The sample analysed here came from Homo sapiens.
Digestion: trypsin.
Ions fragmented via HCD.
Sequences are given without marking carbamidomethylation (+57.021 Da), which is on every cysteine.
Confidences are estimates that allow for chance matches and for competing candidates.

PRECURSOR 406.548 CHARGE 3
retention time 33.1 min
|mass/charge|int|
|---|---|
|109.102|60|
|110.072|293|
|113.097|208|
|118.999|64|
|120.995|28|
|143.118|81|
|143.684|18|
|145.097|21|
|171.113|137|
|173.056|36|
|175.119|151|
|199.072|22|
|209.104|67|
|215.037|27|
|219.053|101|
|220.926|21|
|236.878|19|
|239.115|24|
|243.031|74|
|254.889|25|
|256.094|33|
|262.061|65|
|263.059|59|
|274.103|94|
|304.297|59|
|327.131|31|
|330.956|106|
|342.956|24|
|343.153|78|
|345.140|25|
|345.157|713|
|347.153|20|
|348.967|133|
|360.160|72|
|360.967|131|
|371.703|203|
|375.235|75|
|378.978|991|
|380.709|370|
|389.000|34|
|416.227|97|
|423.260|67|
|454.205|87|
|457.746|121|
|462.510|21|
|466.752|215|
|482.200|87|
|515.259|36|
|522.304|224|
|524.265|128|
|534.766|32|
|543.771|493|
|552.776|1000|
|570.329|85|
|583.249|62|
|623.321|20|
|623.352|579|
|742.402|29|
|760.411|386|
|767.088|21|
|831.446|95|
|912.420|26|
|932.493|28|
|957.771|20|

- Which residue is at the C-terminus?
  Arginine, symbol R.

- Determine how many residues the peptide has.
  It contains 11 residues.

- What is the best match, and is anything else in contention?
  LGDTAHTFSLR
Est. probability: 99%

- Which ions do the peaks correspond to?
  552.776 (y10 2+); 623.352 (y5); 543.771 (y10-H2O 2+); 760.411 (y6); 380.709 (y6 2+); 110.072 (immonium H); 522.304 (y4); 466.752 (y8 2+); 371.703 (y6-H2O 2+); 175.119 (y1); 171.113 (b2); 524.265 (y9 2+); 457.746 (y8-H2O 2+); 416.227 (y7 2+); 831.446 (y7); 274.103 (GDT internal); 143.118 (a2); 375.235 (y3); 209.104 (AH internal); 173.056 (GD internal); 515.259 (y9-H2O 2+); 256.094 (GDT-H2O internal); 742.402 (y6-H2O); 932.493 (y8); 912.420 (b9-H2O); 345.140 (GDTA internal); 239.115 (HT internal)

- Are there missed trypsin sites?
  The peptide contains none.

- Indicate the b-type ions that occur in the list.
  b2.

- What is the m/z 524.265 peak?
  It is y9 2+ at m/z 524.265: the last 9 residues (DTAHTFSLR), charge 2+.